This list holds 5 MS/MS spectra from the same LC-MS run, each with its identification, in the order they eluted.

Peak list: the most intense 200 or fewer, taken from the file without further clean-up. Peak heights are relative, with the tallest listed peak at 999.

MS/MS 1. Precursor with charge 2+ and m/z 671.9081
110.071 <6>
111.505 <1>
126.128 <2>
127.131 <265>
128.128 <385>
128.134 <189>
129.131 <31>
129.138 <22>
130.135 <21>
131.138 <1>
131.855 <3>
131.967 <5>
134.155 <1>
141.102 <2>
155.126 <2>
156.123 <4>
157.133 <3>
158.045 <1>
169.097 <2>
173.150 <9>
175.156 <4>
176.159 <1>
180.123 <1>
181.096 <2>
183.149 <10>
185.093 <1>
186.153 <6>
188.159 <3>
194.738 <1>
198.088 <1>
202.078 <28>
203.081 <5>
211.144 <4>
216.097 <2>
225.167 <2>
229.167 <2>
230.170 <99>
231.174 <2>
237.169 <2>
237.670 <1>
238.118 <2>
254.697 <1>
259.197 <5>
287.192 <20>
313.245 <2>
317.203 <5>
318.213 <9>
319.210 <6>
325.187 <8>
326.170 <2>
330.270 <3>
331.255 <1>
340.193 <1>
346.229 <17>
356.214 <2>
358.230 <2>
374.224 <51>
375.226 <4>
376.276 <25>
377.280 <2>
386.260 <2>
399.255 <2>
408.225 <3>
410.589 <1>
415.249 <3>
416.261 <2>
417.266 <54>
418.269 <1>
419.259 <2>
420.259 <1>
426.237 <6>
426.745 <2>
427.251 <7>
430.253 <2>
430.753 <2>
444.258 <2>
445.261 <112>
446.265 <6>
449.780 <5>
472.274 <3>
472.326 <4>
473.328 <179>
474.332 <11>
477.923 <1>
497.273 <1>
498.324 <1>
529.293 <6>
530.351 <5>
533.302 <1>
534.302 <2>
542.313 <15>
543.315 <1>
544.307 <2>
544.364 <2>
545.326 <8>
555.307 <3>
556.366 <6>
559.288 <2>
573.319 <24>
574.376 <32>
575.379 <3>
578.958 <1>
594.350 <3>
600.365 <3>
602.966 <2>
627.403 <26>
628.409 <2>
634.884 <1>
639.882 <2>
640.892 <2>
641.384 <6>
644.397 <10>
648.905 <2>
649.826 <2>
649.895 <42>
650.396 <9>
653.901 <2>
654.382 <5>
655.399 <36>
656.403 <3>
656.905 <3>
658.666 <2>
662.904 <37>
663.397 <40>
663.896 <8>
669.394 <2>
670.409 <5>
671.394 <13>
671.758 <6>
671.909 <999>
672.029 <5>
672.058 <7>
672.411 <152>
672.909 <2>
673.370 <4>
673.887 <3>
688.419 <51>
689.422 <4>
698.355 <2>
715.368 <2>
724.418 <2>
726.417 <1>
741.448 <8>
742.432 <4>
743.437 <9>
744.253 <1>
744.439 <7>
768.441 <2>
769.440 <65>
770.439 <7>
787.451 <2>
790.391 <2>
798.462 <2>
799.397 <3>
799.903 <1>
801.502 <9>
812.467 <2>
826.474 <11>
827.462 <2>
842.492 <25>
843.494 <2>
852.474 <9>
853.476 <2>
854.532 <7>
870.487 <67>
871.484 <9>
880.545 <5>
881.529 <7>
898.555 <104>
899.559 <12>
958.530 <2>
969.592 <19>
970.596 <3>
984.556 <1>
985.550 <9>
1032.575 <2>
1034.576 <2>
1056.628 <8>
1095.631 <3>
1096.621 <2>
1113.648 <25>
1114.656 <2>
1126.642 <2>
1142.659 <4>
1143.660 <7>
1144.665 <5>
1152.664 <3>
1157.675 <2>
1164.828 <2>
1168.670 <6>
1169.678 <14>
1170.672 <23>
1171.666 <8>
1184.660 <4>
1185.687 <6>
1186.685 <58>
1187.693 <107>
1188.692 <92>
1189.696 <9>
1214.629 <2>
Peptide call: (+229.16)-GSAPINTPK(+229.16) (very strong, 99%)
Precursor error: -0.4 ppm
Intensity explained: 80%
Termini: one end was not made by the enzyme
Annotation:
* 376.276 = y1+
* 473.328 = y2+
* 574.376 = y3+
* 688.419 = y4+
* 801.502 = y5+
* 898.555 = y6+
* 449.780 = y6++
* 969.592 = y7+
* 1056.628 = y8+
* 287.192 = b1+
* 374.224 = b2+
* 445.261 = b3+
* 542.313 = b4+
* 655.399 = b5+
* 769.440 = b6+
* 870.487 = b7+
* 556.366 = y3-H2O+
* 670.409 = y4-H2O+
* 880.545 = y6-H2O+
* 881.529 = y6-NH3+
* 356.214 = b2-H2O+
* 427.251 = b3-H2O+
* 852.474 = b7-H2O+
* 259.197 = a1+
* 346.229 = a2+
* 417.266 = a3+
* 627.403 = a5+
* 741.448 = a6+
* 842.492 = a7+
* 662.904 = p-H2O++
* 663.397 = p-NH3++
* 671.909 = p++
* 141.102 = AP-CO internal
* 169.097 = AP internal
* 183.149 = PI-CO internal
* 198.088 = NT-H2O internal
* 211.144 = PI internal
* 216.097 = NT internal
* 325.187 = PIN internal
* 426.237 = PINT internal
* 230.170 = intact tag
* 126.128 = reporter
* 127.131 = reporter
* 128.128 = reporter
* 128.134 = reporter
* 129.131 = reporter
* 129.138 = reporter
* 130.135 = reporter
* 131.138 = reporter
* 231.174 = intact tag isotope
* 375.226 = b2+ isotope
* 377.280 = y1+ isotope
* 418.269 = a3+ isotope
* 446.265 = b3+ isotope
* 474.332 = y2+ isotope
* 543.315 = b4+ isotope
* 575.379 = y3+ isotope
* 628.409 = a5+ isotope
* 656.403 = b5+ isotope
* 663.896 = p-NH3++ isotope
* 672.411 = p++ isotope
* 672.909 = p++ 2nd isotope
* 689.422 = y4+ isotope
* 770.439 = b6+ isotope
* 843.494 = a7+ isotope
* 853.476 = b7-H2O+ isotope
* 871.484 = b7+ isotope
* 899.559 = y6+ isotope
* 970.596 = y7+ isotope

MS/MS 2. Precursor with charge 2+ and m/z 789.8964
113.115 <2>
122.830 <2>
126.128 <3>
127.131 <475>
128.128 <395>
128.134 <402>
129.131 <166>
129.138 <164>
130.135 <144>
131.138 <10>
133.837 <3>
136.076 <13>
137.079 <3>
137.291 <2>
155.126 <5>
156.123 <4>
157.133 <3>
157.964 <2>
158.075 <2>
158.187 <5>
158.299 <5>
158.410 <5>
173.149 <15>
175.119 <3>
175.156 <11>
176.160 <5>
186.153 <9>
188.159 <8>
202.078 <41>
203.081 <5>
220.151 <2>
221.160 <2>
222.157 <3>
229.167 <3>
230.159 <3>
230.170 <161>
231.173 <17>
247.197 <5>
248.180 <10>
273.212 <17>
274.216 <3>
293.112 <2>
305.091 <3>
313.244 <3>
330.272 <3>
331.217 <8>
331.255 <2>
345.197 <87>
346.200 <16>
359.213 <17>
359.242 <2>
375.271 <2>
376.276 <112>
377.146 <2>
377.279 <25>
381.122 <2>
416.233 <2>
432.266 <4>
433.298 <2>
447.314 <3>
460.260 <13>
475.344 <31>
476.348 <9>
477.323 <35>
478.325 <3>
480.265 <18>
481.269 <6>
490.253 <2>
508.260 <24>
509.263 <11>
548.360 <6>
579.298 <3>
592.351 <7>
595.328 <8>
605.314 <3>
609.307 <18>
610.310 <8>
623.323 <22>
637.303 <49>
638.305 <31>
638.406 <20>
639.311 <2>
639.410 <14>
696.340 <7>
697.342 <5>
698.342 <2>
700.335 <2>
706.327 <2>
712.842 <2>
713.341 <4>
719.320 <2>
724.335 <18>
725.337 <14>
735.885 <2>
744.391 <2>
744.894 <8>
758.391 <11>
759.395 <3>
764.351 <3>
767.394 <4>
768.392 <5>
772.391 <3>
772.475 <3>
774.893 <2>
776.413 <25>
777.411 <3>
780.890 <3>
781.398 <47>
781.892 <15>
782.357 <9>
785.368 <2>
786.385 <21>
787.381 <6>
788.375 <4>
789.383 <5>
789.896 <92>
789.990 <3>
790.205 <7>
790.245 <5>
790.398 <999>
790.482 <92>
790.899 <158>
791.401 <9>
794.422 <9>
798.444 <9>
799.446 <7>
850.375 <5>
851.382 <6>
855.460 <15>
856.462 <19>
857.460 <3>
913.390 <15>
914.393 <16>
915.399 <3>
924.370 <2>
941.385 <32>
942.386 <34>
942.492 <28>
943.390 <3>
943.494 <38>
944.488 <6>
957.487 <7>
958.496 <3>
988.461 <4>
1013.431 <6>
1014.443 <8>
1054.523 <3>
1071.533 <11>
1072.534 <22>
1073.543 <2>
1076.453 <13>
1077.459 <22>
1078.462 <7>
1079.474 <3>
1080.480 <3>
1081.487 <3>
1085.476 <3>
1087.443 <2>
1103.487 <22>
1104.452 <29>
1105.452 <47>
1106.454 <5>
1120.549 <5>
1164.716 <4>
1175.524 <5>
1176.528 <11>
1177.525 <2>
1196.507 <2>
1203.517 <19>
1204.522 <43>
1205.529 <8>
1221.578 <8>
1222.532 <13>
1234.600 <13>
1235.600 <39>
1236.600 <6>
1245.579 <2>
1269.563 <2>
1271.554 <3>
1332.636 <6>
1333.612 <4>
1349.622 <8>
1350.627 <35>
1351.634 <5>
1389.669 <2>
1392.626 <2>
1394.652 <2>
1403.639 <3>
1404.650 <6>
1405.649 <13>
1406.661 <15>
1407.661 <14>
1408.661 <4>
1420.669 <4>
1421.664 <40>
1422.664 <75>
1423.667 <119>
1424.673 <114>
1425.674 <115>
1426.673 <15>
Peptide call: (+229.16)-DYESGC(+57.02)YVK(+229.16) (very strong, 99%)
Precursor error: -1.2 ppm
Intensity explained: 50%
Annotation:
* 376.276 = y1+
* 475.344 = y2+
* 638.406 = y3+
* 798.444 = y4+
* 855.460 = y5+
* 942.492 = y6+
* 1071.533 = y7+
* 1234.600 = y8+
* 345.197 = b1+
* 508.260 = b2+
* 637.303 = b3+
* 724.335 = b4+
* 941.385 = b6+
* 1104.452 = b7+
* 1203.517 = b8+
* 490.253 = b2-H2O+
* 706.327 = b4-H2O+
* 480.265 = a2+
* 609.307 = a3+
* 696.340 = a4+
* 913.390 = a6+
* 1076.453 = a7+
* 1175.524 = a8+
* 780.890 = p-H2O++
* 789.896 = p++
* 305.091 = SGC(+57.02) internal
* 381.122 = GC(+57.02)Y internal
* 136.076 = imm. Y
* 230.170 = intact tag
* 126.128 = reporter
* 127.131 = reporter
* 128.128 = reporter
* 128.134 = reporter
* 129.131 = reporter
* 129.138 = reporter
* 130.135 = reporter
* 131.138 = reporter
* 137.079 = imm. Y isotope
* 231.173 = intact tag isotope
* 346.200 = b1+ isotope
* 377.279 = y1+ isotope
* 476.348 = y2+ isotope
* 481.269 = a2+ isotope
* 509.263 = b2+ isotope
* 610.310 = a3+ isotope
* 638.305 = b3+ isotope
* 639.311 = b3+ 2nd isotope
* 639.410 = y3+ isotope
* 697.342 = a4+ isotope
* 698.342 = a4+ 2nd isotope
* 725.337 = b4+ isotope
* 799.446 = y4+ isotope
* 914.393 = a6+ isotope
* 915.399 = a6+ 2nd isotope
* 942.386 = b6+ isotope
* 943.390 = b6+ 2nd isotope

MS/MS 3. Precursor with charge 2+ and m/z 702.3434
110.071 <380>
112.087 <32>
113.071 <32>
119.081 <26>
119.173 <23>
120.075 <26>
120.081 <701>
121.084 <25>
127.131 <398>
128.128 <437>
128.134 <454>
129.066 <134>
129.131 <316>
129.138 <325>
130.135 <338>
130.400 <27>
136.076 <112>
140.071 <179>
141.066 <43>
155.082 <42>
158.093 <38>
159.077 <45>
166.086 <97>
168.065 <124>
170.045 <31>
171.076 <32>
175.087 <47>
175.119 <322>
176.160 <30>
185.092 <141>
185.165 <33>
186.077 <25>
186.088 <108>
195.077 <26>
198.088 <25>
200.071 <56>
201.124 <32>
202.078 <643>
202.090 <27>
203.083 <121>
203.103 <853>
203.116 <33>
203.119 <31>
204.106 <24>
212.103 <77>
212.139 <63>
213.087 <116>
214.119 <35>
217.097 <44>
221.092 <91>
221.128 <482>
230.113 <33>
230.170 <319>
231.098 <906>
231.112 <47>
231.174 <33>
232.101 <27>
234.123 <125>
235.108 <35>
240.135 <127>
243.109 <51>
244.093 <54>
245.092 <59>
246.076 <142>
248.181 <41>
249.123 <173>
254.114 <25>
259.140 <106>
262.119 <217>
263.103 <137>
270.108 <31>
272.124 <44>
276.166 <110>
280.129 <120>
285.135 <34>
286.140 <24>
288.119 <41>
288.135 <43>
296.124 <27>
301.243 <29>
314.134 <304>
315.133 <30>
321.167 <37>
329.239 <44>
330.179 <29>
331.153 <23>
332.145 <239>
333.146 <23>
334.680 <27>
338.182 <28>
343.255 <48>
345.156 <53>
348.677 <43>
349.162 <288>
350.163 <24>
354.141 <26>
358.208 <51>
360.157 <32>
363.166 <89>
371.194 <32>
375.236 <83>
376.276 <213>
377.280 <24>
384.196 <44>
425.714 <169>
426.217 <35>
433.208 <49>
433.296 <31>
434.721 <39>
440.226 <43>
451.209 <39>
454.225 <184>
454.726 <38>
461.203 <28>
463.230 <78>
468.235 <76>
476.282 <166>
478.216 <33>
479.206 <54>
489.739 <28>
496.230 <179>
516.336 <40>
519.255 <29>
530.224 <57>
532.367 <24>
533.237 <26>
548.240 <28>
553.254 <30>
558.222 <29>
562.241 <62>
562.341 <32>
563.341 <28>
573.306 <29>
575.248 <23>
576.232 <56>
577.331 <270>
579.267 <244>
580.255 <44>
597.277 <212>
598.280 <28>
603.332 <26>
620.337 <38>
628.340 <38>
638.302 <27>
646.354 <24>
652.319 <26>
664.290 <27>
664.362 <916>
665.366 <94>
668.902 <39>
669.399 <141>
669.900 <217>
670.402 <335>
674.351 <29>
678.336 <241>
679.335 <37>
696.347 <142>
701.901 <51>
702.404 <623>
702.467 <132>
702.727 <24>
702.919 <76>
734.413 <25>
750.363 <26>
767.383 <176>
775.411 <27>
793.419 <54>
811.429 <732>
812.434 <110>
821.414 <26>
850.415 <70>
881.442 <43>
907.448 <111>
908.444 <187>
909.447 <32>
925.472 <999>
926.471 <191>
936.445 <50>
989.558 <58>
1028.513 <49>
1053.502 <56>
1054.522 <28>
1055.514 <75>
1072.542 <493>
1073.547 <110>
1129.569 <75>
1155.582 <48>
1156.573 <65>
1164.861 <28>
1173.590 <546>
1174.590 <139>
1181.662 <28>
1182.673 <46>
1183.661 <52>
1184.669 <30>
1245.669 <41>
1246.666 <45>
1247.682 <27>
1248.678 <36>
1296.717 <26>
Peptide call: TETFNFSTTVTR (very strong, 99%)
Precursor error: -0.4 ppm
Intensity explained: 54%
Protein: TonB-dependent siderophore receptor (EU348_12360, A0A411DNI3)
Annotation:
* 175.119 = y1+
* 276.166 = y2+
* 375.236 = y3+
* 476.282 = y4+
* 577.331 = y5+
* 664.362 = y6+
* 811.429 = y7+
* 925.472 = y8+
* 1072.542 = y9+
* 1173.590 = y10+
* 231.098 = b2+
* 332.145 = b3+
* 158.093 = y1-NH3+
* 259.140 = y2-NH3+
* 358.208 = y3-NH3+
* 646.354 = y6-H2O+
* 793.419 = y7-H2O+
* 908.444 = y8-NH3+
* 1054.522 = y9-H2O+
* 1055.514 = y9-NH3+
* 1155.582 = y10-H2O+
* 1156.573 = y10-NH3+
* 213.087 = b2-H2O+
* 314.134 = b3-H2O+
* 461.203 = b4-H2O+
* 575.248 = b5-H2O+
* 576.232 = b5-NH3+
* 203.103 = a2+
* 201.124 = TV internal
* 217.097 = FS-H2O internal
* 221.128 = TF-CO internal
* 231.112 = TF-H2O internal
* 234.123 = FN-CO internal
* 235.108 = FS internal
* 249.123 = TF internal
* 262.119 = FN internal
* 345.156 = TFN-H2O internal
* 363.166 = TFN internal
* 112.087 = imm. R-NH3
* 120.081 = imm. F
* 127.131 = reporter
* 128.128 = reporter
* 128.134 = reporter
* 129.131 = reporter
* 129.138 = reporter
* 130.135 = reporter
* 121.084 = imm. F isotope
* 204.106 = a2+ isotope
* 232.101 = b2+ isotope
* 333.146 = b3+ isotope
* 665.366 = y6+ isotope
* 812.434 = y7+ isotope
* 909.447 = y8-NH3+ isotope
* 926.471 = y8+ isotope
* 1073.547 = y9+ isotope
* 1174.590 = y10+ isotope

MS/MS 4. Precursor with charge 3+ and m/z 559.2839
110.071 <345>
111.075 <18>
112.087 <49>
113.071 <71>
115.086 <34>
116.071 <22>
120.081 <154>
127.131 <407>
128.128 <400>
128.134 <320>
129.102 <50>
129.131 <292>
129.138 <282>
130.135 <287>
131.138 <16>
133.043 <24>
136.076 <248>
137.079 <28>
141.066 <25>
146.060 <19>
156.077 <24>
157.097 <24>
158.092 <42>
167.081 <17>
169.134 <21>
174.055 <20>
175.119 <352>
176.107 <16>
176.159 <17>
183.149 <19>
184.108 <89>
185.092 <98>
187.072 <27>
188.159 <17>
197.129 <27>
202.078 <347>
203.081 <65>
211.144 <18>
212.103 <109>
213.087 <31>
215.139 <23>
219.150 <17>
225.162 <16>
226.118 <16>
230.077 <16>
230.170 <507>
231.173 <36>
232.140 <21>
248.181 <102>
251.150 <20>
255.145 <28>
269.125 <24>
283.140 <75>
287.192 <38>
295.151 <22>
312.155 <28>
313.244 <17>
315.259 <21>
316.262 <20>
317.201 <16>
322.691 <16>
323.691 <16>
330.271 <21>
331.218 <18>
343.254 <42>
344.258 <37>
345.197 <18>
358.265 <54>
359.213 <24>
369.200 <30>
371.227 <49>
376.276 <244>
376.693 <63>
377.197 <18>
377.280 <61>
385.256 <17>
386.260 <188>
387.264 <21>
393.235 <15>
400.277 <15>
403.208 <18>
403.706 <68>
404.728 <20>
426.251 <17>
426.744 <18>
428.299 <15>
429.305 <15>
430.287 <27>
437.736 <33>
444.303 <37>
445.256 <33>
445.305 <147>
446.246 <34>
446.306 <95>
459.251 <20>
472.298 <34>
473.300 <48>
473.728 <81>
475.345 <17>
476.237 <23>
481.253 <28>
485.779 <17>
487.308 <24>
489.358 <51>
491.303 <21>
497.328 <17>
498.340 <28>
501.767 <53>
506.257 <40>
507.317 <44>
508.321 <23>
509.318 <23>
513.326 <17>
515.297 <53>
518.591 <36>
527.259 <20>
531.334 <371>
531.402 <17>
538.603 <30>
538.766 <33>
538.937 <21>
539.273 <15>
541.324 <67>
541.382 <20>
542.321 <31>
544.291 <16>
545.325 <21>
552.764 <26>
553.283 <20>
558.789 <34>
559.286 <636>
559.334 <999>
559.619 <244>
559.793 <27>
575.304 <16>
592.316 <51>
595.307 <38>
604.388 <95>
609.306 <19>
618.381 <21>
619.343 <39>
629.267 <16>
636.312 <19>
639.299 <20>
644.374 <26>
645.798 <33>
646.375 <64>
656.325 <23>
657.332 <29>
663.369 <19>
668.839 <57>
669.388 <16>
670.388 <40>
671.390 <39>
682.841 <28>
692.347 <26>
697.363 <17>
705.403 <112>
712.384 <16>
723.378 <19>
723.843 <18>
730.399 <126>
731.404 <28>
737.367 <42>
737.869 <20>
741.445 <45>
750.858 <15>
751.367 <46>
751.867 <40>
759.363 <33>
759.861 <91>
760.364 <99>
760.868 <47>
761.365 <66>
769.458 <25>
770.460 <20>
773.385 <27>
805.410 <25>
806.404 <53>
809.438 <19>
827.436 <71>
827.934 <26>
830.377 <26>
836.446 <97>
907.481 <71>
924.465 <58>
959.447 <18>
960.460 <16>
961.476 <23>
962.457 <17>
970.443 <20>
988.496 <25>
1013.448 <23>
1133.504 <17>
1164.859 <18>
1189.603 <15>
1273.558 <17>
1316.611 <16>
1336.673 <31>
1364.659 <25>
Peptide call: (+229.16)-GVPYYDGTIFHR plus a sodium ion in place of a proton (+21.982 Da), site not determined (strong, 90%)
Annotation:
* 175.119 = y1+
* 730.399 = y6+
* 645.798 = y10++
* 287.192 = b1+
* 386.260 = b2+
* 646.375 = b4+
* 809.438 = b5+
* 1364.659 = b10+
* 751.367 = b11++
* 158.092 = y1-NH3+
* 295.151 = y2-NH3+
* 712.384 = y6-H2O+
* 1013.448 = y8-NH3+
* 1273.558 = y10-NH3+
* 358.265 = a2+
* 618.381 = a4+
* 1336.673 = a10+
* 553.283 = p-H2O+++
* 559.286 = p+++
* 110.071 = imm. H
* 112.087 = imm. R-NH3
* 120.081 = imm. F
* 136.076 = imm. Y
* 230.170 = intact tag
* 127.131 = reporter
* 128.128 = reporter
* 128.134 = reporter
* 129.131 = reporter
* 129.138 = reporter
* 130.135 = reporter
* 131.138 = reporter
* 111.075 = imm. H isotope
* 137.079 = imm. Y isotope
* 231.173 = intact tag isotope
* 387.264 = b2+ isotope
* 559.619 = p+++ isotope
* 731.404 = y6+ isotope
* 751.867 = b11++ isotope

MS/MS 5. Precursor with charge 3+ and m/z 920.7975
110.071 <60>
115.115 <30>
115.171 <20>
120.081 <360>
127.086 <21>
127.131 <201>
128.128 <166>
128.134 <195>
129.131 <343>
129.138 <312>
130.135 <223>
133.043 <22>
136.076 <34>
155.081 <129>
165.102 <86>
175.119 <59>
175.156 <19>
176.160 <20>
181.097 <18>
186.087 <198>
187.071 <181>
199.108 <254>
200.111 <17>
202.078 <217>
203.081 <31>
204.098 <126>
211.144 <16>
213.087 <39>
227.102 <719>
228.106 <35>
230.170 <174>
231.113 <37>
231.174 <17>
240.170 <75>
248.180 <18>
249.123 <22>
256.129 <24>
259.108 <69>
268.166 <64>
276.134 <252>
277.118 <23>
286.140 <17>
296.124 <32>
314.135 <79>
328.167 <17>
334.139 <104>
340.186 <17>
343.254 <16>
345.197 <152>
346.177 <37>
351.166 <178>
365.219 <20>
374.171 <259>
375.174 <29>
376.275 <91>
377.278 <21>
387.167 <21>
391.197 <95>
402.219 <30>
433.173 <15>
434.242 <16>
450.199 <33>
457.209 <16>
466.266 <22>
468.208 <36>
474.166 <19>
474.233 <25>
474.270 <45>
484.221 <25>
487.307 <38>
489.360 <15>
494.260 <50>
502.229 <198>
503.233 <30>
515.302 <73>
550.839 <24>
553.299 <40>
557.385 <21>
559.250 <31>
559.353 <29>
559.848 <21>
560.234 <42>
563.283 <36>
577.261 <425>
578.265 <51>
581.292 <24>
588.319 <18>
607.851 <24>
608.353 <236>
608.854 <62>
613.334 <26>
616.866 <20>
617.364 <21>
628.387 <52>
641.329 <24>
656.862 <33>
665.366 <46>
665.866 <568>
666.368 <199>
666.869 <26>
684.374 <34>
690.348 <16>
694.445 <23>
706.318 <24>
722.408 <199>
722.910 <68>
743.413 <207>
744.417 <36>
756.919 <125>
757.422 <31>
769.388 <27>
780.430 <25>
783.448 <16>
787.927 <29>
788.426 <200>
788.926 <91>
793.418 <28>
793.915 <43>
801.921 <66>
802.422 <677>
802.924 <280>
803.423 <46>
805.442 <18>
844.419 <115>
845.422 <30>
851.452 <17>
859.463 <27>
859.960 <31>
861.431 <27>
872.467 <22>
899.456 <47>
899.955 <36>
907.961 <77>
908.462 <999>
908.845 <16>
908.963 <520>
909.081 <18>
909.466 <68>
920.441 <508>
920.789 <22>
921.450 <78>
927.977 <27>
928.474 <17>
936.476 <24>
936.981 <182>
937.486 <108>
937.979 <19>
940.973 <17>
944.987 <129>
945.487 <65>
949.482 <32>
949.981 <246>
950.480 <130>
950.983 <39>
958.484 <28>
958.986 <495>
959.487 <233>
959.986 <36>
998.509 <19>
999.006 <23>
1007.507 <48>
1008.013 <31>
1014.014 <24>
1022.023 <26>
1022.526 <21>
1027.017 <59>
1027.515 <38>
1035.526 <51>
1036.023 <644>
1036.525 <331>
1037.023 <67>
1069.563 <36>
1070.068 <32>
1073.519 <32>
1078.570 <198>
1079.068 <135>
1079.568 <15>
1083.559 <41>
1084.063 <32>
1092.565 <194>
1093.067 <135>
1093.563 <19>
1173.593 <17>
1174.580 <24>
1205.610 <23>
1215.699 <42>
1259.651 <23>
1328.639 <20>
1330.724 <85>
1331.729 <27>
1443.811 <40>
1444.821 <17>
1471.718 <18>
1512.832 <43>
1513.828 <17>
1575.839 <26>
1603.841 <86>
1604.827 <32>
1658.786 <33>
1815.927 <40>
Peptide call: (+229.16)-DGILDK(+229.16)DDLC(+57.02)PDTPGLPEFQG (very strong, 99%)
Precursor error: -0.8 ppm
Intensity explained: 76%
Termini: one end was not made by the enzyme
Annotation:
* 204.098 = y2+
* 351.166 = y3+
* 577.261 = y5+
* 690.348 = y6+
* 844.419 = y8+
* 345.197 = b1+
* 402.219 = b2+
* 515.302 = b3+
* 628.387 = b4+
* 743.413 = b5+
* 550.839 = b6++
* 1215.699 = b7+
* 608.353 = b7++
* 1330.724 = b8+
* 665.866 = b8++
* 1443.811 = b9+
* 722.408 = b9++
* 1603.841 = b10+
* 802.422 = b10++
* 1815.927 = b12+
* 908.462 = b12++
* 958.986 = b13++
* 1007.507 = b14++
* 1036.023 = b15++
* 1092.565 = b16++
* 1205.610 = b18++
* 186.087 = y2-H2O+
* 187.071 = y2-NH3+
* 334.139 = y3-NH3+
* 559.250 = y5-H2O+
* 560.234 = y5-NH3+
* 656.862 = b8-H2O++
* 793.418 = b10-H2O++
* 793.915 = b10-NH3++
* 899.456 = b12-H2O++
* 949.981 = b13-H2O++
* 998.509 = b14-H2O++
* 1027.017 = b15-H2O++
* 1083.559 = b16-H2O++
* 487.307 = a3+
* 1575.839 = a10+
* 127.086 = PG-CO internal
* 155.081 = PG internal
* 181.097 = TP-H2O internal
* 199.108 = TP internal
* 211.144 = LP internal
* 213.087 = PD internal
* 227.102 = PE internal
* 249.123 = EF-CO internal
* 256.129 = TPG internal
* 259.108 = EF-H2O internal
* 268.166 = PGL internal
* 276.134 = FQ internal
* 277.118 = EF internal
* 296.124 = PDT-H2O internal
* 314.135 = PDT internal
* 340.186 = LPE internal
* 365.219 = PGLP internal
* 374.171 = PEF internal
* 468.208 = PDTPG internal
* 474.166 = C(+57.02)PDT internal
* 494.260 = PGLPE internal
* 502.229 = PEFQ internal
* 581.292 = PDTPGL internal
* 588.319 = DK(+229.16)D internal
* 641.329 = PGLPEF internal
* 120.081 = imm. F
* 133.043 = imm. C(cam)
* 230.170 = intact tag
* 127.131 = reporter
* 128.128 = reporter
* 128.134 = reporter
* 129.131 = reporter
* 129.138 = reporter
* 130.135 = reporter
* 200.111 = TP internal isotope
* 228.106 = PE internal isotope
* 231.174 = intact tag isotope
* 375.174 = PEF internal isotope
* 503.233 = PEFQ internal isotope
* 578.265 = y5+ isotope
* 608.854 = b7++ isotope
* 666.368 = b8++ isotope
* 666.869 = b8++ 2nd isotope
* 722.910 = b9++ isotope
* 744.417 = b5+ isotope
* 802.924 = b10++ isotope
* 803.423 = b10++ 2nd isotope
* 845.422 = y8+ isotope
* 899.955 = b12-H2O++ isotope
* 908.963 = b12++ isotope
* 909.466 = b12++ 2nd isotope
* 950.480 = b13-H2O++ isotope
* 950.983 = b13-H2O++ 2nd isotope
* 959.487 = b13++ isotope
* 959.986 = b13++ 2nd isotope
* 999.006 = b14-H2O++ isotope
* 1008.013 = b14++ isotope
* 1027.515 = b15-H2O++ isotope
* 1036.525 = b15++ isotope
* 1037.023 = b15++ 2nd isotope
* 1084.063 = b16-H2O++ isotope
* 1093.067 = b16++ isotope
* 1093.563 = b16++ 2nd isotope
* 1331.729 = b8+ isotope
* 1444.821 = b9+ isotope

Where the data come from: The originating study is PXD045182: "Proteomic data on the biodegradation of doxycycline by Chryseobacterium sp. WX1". This sample is of Chryseobacterium sp. P567 origin. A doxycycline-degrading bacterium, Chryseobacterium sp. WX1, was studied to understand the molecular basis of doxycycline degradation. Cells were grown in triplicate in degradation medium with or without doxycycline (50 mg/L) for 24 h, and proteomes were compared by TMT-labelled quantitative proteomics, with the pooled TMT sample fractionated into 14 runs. Sample conditions: strain: WX1; material: cells; time: 24 h; medium: doxycycline degradation medium. For digestion, trypsin was used. MS/MS on Orbitrap Exploris 480, fragmentation by HCD.